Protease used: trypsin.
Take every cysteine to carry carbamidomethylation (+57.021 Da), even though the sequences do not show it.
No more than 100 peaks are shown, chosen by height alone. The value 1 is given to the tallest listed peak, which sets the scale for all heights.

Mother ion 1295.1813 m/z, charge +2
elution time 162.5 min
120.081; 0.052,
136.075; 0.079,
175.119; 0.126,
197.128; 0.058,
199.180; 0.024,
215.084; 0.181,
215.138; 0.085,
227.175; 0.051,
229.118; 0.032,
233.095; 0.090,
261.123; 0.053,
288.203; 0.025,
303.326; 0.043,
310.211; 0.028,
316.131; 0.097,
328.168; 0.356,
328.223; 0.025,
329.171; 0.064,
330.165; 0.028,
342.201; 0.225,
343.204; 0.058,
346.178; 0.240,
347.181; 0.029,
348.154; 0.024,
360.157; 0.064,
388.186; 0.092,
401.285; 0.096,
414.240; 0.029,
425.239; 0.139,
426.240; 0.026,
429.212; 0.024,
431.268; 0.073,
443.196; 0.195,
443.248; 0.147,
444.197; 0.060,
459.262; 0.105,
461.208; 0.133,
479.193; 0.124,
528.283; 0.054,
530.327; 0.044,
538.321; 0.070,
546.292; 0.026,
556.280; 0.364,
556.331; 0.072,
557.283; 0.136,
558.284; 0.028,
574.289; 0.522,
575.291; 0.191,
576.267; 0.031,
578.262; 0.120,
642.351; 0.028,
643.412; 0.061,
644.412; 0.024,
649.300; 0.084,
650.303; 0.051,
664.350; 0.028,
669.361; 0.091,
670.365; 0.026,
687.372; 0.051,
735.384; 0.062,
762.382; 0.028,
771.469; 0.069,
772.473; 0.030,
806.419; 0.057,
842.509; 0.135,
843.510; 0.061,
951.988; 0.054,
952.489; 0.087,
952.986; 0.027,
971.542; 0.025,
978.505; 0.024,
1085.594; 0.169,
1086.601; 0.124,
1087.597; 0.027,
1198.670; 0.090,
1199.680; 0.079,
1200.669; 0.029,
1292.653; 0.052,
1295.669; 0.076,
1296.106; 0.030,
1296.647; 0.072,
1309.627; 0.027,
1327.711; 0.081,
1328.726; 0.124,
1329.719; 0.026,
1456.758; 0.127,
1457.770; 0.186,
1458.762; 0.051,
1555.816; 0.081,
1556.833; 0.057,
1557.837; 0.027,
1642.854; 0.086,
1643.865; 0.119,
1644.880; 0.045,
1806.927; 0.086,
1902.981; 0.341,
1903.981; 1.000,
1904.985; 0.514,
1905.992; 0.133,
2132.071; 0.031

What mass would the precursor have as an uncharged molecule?
Neutral mass: 2588.348 Da; formula: (m/z − 1.00728) × 2.

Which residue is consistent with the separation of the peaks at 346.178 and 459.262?
The spacing comes out at 113.084. That corresponds to leucine or isoleucine (L/I), residue mass 113.084.

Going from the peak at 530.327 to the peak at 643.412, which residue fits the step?
The residue matching the gap of 113.085 is leucine or isoleucine (L/I), residue mass 113.084.

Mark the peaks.
175.119: y(1) +R, 288.203: y(2) +I, 401.285: y(3) +L, 530.327: y(4) +E, 643.412: y(5) +L, 771.469: y(6) +Q, 842.509: y(7) +A, 971.542: y(8) +T(fo), 1085.594: y(9) +N, 1198.670: y(10) +L, 1327.711: y(11) +E, 1456.758: y(12) +E, 1555.816: y(13) +V, 1642.854: y(14) +S, 1902.981: y(16) +PY, 951.988: y(16)^2, 233.095: b(2) +MT, 346.178: b(3) +L, 459.262: b(4) +I, 574.289: b(5) +D, 687.372: b(6) +I, 215.084: b(2)-18, 328.168: b(3)-18, 556.280: b(5)-18, 669.361: b(6)-18, 431.268: a(4), 546.292: a(5), 197.128: internal TL-18, 199.180: internal LI-28, 215.138: internal TL, 227.175: internal LI, 229.118: internal ID, 261.123: internal PY, 310.211: internal TLI-18, 328.223: internal TLI, 342.201: internal LID, 348.154: internal PYS, 443.248: internal TLID, 576.267: internal PYSVE, 136.075: immonium Y, 329.171: b(3)-18 M+1, 343.204: internal LID M+1, 347.181: b(3) M+1, 557.283: b(5)-18 M+1, 558.284: b(5)-18 M+2, 575.291: b(5) M+1, 644.412: y(5) M+1, 670.365: b(6)-18 M+1, 772.473: y(6) M+1, 843.510: y(7) M+1, 952.489: y(16)^2 M+1, 952.986: y(16)^2 M+2, 1086.601: y(9) M+1, 1087.597: y(9) M+2, 1199.680: y(10) M+1, 1328.726: y(11) M+1, 1329.719: y(11) M+2, 1457.770: y(12) M+1, 1458.762: y(12) M+2, 1556.833: y(13) M+1, 1557.837: y(13) M+2, 1643.865: y(14) M+1, 1644.880: y(14) M+2

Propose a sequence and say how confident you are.
MTLIDIPYSVEELNT(fo)AQLELIR (confidence 90%)